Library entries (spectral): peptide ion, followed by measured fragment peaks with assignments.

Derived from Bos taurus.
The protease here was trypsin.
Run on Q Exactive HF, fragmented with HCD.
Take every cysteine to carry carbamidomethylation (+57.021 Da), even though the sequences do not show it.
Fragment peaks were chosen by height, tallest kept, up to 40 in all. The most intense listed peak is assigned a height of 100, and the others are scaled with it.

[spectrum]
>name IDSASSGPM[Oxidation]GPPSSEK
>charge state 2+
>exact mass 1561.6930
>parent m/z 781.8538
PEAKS
143.101 <7>
157.917 <7>
215.856 <9>
215.881 <100>
229.118 <13> <b2>
253.669 <7>
298.139 <16> <b3-H2O>
303.745 <8>
304.002 <19>
307.485 <8>
316.150 <16> <b3>
338.427 <7>
341.924 <8>
399.881 <7>
456.215 <7>
644.328 <17> <y6>
701.347 <18> <y7>
702.341 <11>
938.465 <12>
945.437 <25> <y9>
1002.455 <28> <y10>
1089.487 <27> <y11>
1176.518 <27> <y12>
1471.842 <8>
How sure: 0.99

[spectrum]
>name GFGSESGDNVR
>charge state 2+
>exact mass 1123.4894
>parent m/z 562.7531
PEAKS
147.113 <20>
157.133 <37>
175.118 <23> <y1>
177.102 <60> <a2>
185.128 <20>
199.072 <10>
205.097 <22> <b2>
216.082 <100>
217.082 <13>
234.145 <10>
251.150 <10>
296.961 <10>
303.999 <31>
313.188 <13>
388.232 <18> <y3>
397.210 <19>
461.718 <19>
475.222 <16>
475.554 <12>
475.892 <13>
485.726 <16>
541.244 <20>
541.575 <17>
541.908 <15>
545.243 <10>
554.253 <23>
554.742 <17>
560.275 <16> <y5>
569.259 <17>
571.653 <10>
631.385 <9>
640.293 <27>
647.310 <45> <y6>
741.339 <28>
776.347 <19> <y7>
812.383 <42>
863.374 <16> <y8>
920.407 <52> <y9>
921.395 <14>
923.416 <17>
How sure: 0.99